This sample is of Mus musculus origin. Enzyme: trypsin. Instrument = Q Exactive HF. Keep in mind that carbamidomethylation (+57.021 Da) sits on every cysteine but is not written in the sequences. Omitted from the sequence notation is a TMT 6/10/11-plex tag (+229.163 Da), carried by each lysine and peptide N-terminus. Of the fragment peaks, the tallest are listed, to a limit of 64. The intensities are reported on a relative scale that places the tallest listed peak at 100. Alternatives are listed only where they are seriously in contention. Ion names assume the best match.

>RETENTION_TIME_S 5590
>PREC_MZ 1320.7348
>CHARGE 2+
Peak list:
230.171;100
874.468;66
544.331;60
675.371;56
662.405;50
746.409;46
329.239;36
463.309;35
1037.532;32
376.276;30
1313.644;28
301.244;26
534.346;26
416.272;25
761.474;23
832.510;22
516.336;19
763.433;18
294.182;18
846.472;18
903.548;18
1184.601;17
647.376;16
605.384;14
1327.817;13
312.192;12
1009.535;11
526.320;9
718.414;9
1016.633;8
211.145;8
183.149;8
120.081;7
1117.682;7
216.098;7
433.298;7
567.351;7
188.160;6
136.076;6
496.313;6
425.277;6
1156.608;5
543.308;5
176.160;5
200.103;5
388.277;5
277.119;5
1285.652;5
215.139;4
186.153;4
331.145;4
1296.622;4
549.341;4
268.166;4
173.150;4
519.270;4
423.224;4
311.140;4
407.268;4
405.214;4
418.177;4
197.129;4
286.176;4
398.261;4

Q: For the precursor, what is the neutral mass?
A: First m/z − 1.00728, then × 2: 2639.455 Da.

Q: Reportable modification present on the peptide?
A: The answer is no.

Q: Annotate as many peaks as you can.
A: 376.276 [y1] | 463.309 [y2] | 534.346 [y3] | 605.384 [y4] | 662.405 [y5] | 761.474 [y6] | 832.510 [y7] | 903.548 [y8] | 1016.633 [y9] | 1117.682 [y10] | 1327.817 [y12] | 1156.608 [y20^2+] | 329.239 [b1] | 416.272 [b2] | 544.331 [b3] | 675.371 [b4] | 746.409 [b5] | 874.468 [b6] | 1037.532 [b7] | 1184.601 [b8] | 1313.644 [b9] | 398.261 [b2-H2O] | 526.320 [b3-H2O] | 1296.622 [b9-NH3] | 301.244 [a1] | 388.277 [a2] | 516.336 [a3] | 647.376 [a4] | 718.414 [a5] | 846.472 [a6] | 1009.535 [a7] | 1285.652 [a9] | 183.149 [internal-PL-CO] | 197.129 [internal-LT-H2O] | 200.103 [internal-AQ] | 211.145 [internal-PL] | 215.139 [internal-LT] | 216.098 [internal-SQ] | 268.166 [internal-TLA-H2O] | 277.119 [internal-FE] | 286.176 [internal-TLA] | 294.182 [internal-PLT-H2O] | 311.140 [internal-YF] | 312.192 [internal-PLT] | 331.145 [internal-QMA] | 418.177 [internal-SQMA] | 425.277 [internal-PLTL] | 496.313 [internal-PLTLA] | 567.351 [internal-PLTLAA] | 120.081 [imm F] | 136.076 [imm Y] | 230.171 [intact tag]

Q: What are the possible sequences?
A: VSQMAQYFEPLTLAAVGAASK [99%]

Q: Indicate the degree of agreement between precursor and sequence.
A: Calculated m/z: 1320.7272; error: +5.8 ppm.

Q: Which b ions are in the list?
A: b1, b2, b3, b4, b5, b6, b7, b8 and b9.

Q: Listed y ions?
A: y1, y2, y3, y4, y5, y6, y7, y8, y9, y10, y12 and y20.